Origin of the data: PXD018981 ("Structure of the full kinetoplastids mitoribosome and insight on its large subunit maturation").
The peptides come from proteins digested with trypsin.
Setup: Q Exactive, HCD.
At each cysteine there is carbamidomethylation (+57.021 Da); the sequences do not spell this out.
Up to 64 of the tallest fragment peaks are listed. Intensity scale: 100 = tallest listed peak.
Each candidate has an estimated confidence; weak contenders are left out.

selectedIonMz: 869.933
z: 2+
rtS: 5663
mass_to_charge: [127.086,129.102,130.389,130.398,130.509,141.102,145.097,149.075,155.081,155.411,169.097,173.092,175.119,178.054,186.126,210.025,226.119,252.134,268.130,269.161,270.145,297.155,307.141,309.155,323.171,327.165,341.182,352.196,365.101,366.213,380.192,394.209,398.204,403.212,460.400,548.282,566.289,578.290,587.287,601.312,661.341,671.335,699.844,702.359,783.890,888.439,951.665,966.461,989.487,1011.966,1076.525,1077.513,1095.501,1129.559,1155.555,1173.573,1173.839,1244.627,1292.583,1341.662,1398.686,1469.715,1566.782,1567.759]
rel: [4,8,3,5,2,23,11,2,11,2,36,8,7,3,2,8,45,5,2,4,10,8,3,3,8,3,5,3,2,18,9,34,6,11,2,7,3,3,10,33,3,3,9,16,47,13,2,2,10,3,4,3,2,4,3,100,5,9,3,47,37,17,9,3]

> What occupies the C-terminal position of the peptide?
R, that is, arginine.

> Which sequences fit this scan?
TAPAGPAPSTWTPTPMR, 99%

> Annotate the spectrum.
175.119  y1 +R
403.212  y3 +PM
601.312  y5 +PT
702.359  y6 +T
888.439  y7 +W
989.487  y8 +T
1076.525  y9 +S
1173.573  y10 +P
587.287  y10++
1341.662  y12 +PA
671.335  y12++
1398.686  y13 +G
699.844  y13++
1469.715  y14 +A
1566.782  y15 +P
783.890  y15++
173.092  b2 +TA
270.145  b3 +P
341.182  b4 +A
398.204  b5 +G
566.289  b7 +PA
1155.555  y10-H2O
155.081  b2-H2O
252.134  b3-H2O
323.171  b4-H2O
380.192  b5-H2O
548.282  b7-H2O
145.097  a2
141.102  internal-AP-CO
169.097  internal-AP
226.119  internal-PAG
297.155  internal-APAG
394.209  internal-PAGPA